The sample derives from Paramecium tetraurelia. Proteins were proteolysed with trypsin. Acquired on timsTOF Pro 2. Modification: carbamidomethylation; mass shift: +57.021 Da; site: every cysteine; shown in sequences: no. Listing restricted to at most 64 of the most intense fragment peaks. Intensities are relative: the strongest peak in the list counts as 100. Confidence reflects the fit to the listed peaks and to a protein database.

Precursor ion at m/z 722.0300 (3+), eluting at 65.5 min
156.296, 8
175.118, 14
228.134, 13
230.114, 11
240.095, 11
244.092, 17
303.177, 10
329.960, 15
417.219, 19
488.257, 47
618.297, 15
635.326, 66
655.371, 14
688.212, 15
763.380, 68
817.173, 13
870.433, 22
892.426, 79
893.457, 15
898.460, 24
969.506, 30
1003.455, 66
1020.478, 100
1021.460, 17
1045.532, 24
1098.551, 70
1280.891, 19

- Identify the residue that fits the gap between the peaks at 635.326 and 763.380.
  Observed 128.054, residue mass 128.059, matched to glutamine (Q).

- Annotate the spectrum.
  175.118,y1 +R
303.177,y2 +Q
417.219,y3 +N
488.257,y4 +A
635.326,y5 +F
763.380,y6 +Q
892.426,y7 +E
1020.478,y8 +Q
655.371,b6
898.460,b8 +DQ
1045.532,b9 +F
618.297,y5-NH3
1003.455,y8-NH3
228.134,internal VQ
244.092,internal EN

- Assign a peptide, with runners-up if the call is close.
  AKENVIDQFVQEQFANQR
Estimated confidence: 0.99

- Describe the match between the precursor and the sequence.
  -1.3 ppm, based on a calculated m/z of 722.0309.